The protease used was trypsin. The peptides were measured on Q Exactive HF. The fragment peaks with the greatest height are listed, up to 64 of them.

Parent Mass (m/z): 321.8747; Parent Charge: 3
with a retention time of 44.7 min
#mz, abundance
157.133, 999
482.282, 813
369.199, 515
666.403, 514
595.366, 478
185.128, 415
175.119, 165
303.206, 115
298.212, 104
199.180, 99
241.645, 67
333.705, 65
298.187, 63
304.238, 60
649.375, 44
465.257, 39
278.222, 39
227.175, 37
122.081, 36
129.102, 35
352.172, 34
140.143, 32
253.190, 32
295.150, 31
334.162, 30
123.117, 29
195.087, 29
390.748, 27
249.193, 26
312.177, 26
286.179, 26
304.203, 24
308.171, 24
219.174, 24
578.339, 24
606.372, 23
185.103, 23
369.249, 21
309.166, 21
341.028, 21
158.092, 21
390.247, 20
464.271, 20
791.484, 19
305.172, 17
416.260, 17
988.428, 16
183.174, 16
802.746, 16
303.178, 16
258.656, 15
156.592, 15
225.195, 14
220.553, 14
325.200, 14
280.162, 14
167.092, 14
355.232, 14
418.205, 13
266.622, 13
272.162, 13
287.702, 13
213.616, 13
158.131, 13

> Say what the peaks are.
175.119	y(1)
312.177	y(2)
156.592	y(2)(2+)
369.199	y(3)
185.103	y(3)(2+)
482.282	y(4)
241.645	y(4)(2+)
595.366	y(5)
298.187	y(5)(2+)
666.403	y(6)
333.705	y(6)(2+)
390.247	y(7)(2+)
185.128	b(2)
298.212	b(3)
369.249	b(4)
158.092	y(1)-17
295.150	y(2)-17
352.172	y(3)-17
464.271	y(4)-18
465.257	y(4)-17
578.339	y(5)-17
649.375	y(6)-17
157.133	a(2)
167.092	internal GH-28
195.087	internal GH
199.180	internal II-28
227.175	internal II
308.171	internal LGH
355.232	internal AILG

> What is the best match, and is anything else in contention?
1. AIIAILGHR	very high, 99%

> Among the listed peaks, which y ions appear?
y1, y2, y3, y4, y5, y6 and y7.

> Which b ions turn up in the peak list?
b2, b3 and b4.

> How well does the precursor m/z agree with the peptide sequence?
The m/z should be 321.8748 in theory, so the error is -0.3 ppm.

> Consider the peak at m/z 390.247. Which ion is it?
m/z 390.247 is labelled y(7)(2+), which refers to the last 7 residues (IAILGHR), charge 2+.